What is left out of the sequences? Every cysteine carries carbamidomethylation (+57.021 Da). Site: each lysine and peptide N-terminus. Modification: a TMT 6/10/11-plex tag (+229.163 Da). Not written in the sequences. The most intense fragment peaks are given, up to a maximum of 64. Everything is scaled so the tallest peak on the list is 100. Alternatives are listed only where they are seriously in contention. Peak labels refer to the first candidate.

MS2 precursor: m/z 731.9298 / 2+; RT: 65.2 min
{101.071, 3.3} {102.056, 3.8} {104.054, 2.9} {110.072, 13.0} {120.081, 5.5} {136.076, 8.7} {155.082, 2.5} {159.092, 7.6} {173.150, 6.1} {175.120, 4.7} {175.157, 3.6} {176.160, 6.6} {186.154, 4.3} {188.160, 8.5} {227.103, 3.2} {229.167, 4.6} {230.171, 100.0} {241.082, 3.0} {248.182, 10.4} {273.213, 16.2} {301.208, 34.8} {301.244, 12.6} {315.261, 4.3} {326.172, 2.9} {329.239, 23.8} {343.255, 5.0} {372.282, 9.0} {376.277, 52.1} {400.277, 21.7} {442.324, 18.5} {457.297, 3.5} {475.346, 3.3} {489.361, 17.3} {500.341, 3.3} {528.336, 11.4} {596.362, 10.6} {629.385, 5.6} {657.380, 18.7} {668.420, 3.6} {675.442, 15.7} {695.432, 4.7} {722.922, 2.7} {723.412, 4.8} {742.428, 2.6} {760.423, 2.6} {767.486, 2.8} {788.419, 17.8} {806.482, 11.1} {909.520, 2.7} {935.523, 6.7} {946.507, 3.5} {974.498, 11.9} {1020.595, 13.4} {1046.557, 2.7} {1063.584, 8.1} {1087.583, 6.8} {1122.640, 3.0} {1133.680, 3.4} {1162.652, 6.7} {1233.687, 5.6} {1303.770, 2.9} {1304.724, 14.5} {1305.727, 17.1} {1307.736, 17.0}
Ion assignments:
m/z 230.171: cleaved tag
m/z 376.277: y(1)
m/z 301.208: b(1)
m/z 400.277: b(2)
m/z 657.380: b(4)
m/z 788.419: b(5)
m/z 489.361: y(2)
m/z 273.213: a(1)
m/z 675.442: y(3)
m/z 974.498: b(6)
m/z 528.336: b(3)
m/z 806.482: y(4)
m/z 372.282: a(2)
m/z 1063.584: y(6)
m/z 159.092: imm(W)
m/z 1087.583: b(7)
m/z 935.523: y(5)
m/z 1162.652: y(7)
m/z 629.385: a(4)
m/z 723.412: prec-NH3^2
m/z 102.056: imm(E)
m/z 946.507: a(6)
m/z 500.341: a(3)
m/z 101.071: imm(Q)
m/z 104.054: imm(M)
m/z 1046.557: y(6)-NH3
m/z 722.922: prec-H2O^2
m/z 760.423: a(5)
Candidate: AVQEMWLK
Estimated confidence: almost certain
Alternative assignments: nothing close
Modified residues: only the fixed ones | Calculated mass: 1461.8420 Da | Precursor mass error: +2.1 ppm | Intensity explained: 61% | Backbone bonds with an ion: 7 of 7 | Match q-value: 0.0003 | From protein: Enoyl-CoA delta isomerase 1, mitochondrial (ECI1, A0A669EVV5) | Location: 128-135 | Taxon: Oreochromis niloticus | Precursor neutral mass: 1461.845 Da | Stretches of unproven order: none

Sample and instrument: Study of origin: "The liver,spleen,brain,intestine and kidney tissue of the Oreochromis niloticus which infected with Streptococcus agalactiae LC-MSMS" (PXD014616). The specimen is from Oreochromis niloticus niloticus. Sample conditions: fraction: 5. Digestion was done with trypsin. The mass spectrometer used was Q Exactive, with HCD as the fragmentation method.